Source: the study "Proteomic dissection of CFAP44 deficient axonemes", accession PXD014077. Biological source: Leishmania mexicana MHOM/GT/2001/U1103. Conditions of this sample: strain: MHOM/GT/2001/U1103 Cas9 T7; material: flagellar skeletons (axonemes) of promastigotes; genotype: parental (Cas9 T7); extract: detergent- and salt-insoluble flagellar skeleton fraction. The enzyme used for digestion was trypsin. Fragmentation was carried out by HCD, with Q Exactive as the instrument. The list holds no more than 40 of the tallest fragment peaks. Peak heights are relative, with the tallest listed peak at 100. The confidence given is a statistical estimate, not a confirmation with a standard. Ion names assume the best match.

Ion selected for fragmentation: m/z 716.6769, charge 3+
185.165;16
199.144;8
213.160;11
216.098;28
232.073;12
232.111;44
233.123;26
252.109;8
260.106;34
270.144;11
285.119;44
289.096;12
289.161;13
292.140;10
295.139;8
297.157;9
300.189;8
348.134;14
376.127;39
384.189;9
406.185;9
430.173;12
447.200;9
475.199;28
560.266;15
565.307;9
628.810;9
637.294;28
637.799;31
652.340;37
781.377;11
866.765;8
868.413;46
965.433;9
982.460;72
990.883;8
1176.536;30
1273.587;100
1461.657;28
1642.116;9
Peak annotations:
1273.587,y12
982.460,y9
868.413,y8
232.111,internal-C[Carbamidomethyl]V-CO
376.127,b4
652.340,y6
260.106,internal-C[Carbamidomethyl]V
637.799,y12^2 isotope
1176.536,y11
1461.657,y14
637.294,y12^2
216.098,b3
475.199,b5
185.165,internal-VL-CO
560.266,y10^2
348.134,a4
289.161,y3
232.073,internal-AC[Carbamidomethyl]
289.096,internal-GAC[Carbamidomethyl]
213.160,internal-VL
781.377,y7
292.140,internal-PGH
406.185,internal-PGHN
965.433,y9-NH3
447.200,a5
565.307,y5
300.189,internal-VLS
252.109,internal-HN
199.144,internal-VV
Peptide: SGAC[Carbamidomethyl]VVLSTPGHNSESYLGGR
Estimated confidence: confident
Alternatives: none close
Theoretical neutral mass: 2147.0066 Da
Precursor mass error: +1.1 ppm
Explained intensity: 82%
Bonds covered: 13 of 20
Order not fixed by the main ion series: S1-A3, V6-L7, S8-T9, Y17-L18, G19-R21